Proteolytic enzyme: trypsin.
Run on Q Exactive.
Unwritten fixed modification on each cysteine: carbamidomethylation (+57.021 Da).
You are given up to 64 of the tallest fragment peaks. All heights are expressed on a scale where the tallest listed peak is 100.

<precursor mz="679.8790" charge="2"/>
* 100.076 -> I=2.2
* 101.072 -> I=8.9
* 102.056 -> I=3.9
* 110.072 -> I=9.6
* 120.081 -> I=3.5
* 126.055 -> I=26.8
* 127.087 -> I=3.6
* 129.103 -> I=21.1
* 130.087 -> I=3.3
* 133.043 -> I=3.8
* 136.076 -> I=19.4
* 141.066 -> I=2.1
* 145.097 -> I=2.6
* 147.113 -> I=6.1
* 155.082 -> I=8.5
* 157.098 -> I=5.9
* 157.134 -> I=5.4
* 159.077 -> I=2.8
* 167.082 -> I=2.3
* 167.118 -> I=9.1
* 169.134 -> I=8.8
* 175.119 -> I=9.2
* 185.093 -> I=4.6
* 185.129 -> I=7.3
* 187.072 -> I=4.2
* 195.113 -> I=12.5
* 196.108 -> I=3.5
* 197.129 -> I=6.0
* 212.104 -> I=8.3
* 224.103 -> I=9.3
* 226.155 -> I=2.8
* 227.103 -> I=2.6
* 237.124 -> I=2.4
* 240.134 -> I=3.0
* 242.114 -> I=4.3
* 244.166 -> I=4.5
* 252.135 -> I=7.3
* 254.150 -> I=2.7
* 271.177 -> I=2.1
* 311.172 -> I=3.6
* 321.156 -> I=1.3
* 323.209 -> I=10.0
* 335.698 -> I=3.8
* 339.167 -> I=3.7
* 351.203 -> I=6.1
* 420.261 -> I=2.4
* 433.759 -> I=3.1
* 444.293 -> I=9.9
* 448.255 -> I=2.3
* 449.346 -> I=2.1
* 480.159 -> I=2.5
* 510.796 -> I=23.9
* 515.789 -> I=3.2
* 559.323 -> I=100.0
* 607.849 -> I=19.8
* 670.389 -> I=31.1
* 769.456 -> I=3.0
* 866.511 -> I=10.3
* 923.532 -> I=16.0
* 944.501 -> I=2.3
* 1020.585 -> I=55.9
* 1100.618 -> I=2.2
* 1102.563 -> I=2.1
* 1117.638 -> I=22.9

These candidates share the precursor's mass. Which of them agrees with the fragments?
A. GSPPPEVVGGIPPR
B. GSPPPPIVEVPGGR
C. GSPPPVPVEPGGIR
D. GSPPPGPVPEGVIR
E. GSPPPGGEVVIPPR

GSPPPGPVPEGVIR, option D. b and y ion matches: 9 for A, 9 for B, 9 for C, 14 for D and 11 for E.

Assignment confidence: high
Annotation: 175.119: y(1); 444.293: y(4); 670.389: y(6); 769.456: y(7); 866.511: y(8); 433.759: y(8)(2+); 923.532: y(9); 1020.585: y(10); 510.796: y(10)(2+); 1117.638: y(11); 559.323: y(11)(2+); 607.849: y(12)(2+); 242.114: b(3); 339.167: b(4); 271.177: y(2)-NH3; 1100.618: y(11)-NH3; 224.103: b(3)-H2O; 321.156: b(4)-H2O; 311.172: a(4); 127.087: int PG-CO; 129.103: int GV-CO; 155.082: int PG; 157.098: int GV; 159.077: int EG-CO; 167.082: int SP-H2O; 167.118: int PP-CO; 169.134: int PV-CO; 185.093: int SP; 187.072: int EG; 195.113: int PP; 197.129: int PV; 227.103: int PE; 252.135: int PPG; 254.150: int GPV; 351.203: int PGPV; 448.255: int PPGPV; 102.056: E immonium